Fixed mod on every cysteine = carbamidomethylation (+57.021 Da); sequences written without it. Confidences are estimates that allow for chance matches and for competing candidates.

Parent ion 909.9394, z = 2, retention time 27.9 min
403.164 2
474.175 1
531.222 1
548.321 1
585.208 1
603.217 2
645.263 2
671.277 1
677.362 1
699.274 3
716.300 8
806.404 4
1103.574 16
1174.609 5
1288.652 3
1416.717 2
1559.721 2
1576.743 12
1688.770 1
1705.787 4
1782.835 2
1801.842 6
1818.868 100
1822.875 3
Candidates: {"IECQNAPTVEECIKK": 0.99}
Mods: only the fixed ones
Formula: C75H127N21O27S2
Precursor mass error: -0.5 ppm
Share of listed intensity explained: 92%
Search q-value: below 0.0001
Residues the ladder does not order: P7-V9, C12-K15
Fragment annotation:
403.16	b3+
474.18	internal CQNA
531.22	b4+
548.32	y4+
645.26	b5+
677.36	y5+
699.27	b6-NH3+
716.30	b6+
806.40	y6+
1103.57	y9+
1174.61	y10+
1288.65	y11+
1416.72	y12+
1559.72	y13-NH3+
1576.74	y13+
1688.77	y14-NH3+
1705.79	y14+
1818.87	precursor+

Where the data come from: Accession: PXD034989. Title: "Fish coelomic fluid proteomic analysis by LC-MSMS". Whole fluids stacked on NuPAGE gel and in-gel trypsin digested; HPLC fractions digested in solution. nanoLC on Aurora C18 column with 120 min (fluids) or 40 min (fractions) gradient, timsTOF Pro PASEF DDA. The digest was prepared with trypsin. The instrument in this experiment was timsTOF Pro.